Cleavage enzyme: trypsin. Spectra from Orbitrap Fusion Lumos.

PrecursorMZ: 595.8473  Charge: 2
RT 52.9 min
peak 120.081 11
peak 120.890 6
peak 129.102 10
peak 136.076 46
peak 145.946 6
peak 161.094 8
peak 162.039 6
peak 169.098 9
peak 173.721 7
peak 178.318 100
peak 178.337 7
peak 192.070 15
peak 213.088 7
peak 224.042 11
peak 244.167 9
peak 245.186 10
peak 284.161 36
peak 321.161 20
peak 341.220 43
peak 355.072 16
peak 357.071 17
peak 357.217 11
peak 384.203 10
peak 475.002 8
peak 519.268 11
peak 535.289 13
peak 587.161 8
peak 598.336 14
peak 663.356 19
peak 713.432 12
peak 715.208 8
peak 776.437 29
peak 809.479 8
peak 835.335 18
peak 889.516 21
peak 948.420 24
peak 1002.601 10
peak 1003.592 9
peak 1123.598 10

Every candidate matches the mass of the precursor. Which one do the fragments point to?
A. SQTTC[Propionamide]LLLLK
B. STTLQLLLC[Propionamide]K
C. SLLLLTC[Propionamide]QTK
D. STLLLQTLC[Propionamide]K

STLLLQTLC[Propionamide]K, choice D.

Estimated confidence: high, 99%
Peak labels: 129.102 = y_1-H2O; 161.094 = a_2; 284.161 = b_3-H2O; 321.161 = y_2; 535.289 = y_4; 663.356 = y_5; 776.437 = y_6; 889.516 = y_7; 1002.601 = y_8